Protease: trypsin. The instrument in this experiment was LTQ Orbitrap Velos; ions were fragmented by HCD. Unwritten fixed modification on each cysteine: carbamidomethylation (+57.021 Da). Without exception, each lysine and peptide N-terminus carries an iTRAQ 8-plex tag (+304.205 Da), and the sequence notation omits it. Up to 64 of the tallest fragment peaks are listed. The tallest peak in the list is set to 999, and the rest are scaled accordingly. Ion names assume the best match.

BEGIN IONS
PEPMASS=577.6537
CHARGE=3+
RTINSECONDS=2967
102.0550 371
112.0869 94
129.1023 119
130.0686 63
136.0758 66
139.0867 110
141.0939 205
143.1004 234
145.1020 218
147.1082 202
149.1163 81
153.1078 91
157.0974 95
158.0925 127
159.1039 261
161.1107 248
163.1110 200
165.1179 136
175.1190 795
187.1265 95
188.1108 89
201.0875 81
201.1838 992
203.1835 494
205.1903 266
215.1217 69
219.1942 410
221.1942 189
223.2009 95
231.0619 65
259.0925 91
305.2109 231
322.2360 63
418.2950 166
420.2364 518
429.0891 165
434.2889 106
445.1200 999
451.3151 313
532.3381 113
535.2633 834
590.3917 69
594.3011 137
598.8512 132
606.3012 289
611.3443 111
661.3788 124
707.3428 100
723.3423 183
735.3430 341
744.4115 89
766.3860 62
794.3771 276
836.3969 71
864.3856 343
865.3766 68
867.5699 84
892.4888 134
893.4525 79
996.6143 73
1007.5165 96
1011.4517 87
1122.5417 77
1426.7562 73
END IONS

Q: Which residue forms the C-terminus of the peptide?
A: Residue: arginine (R).

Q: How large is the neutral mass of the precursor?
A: M = (m/z − 1.00728) × 3 = 1729.939 Da.

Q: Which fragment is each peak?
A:
175.1190 y1+
867.5699 y4+
434.2889 y4++
996.6143 y5+
598.8512 y7++
420.2364 b1+
535.2633 b2+
606.3012 b3+
735.3430 b4+
864.3856 b5+
1011.4517 b6+
158.0925 y1-NH3+
590.3917 y2-NH3+
707.3428 a4+
836.3969 a5+
102.0550 Imm-E
112.0869 Imm-R-NH3
305.2109 whole tag
865.3766 b5+ 13C

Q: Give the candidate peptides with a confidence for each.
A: DDAEEFLKR
Posterior probability: 0.99
Not ruled out: none

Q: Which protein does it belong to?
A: Kinetochore associated 1 (Kntc1, A0A8I6G9X6, Rattus norvegicus), residues 978 to 986.

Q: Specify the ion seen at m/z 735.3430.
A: For m/z 735.3430, the assignment is b4+: the first 4 residues (DDAE), charge 1+.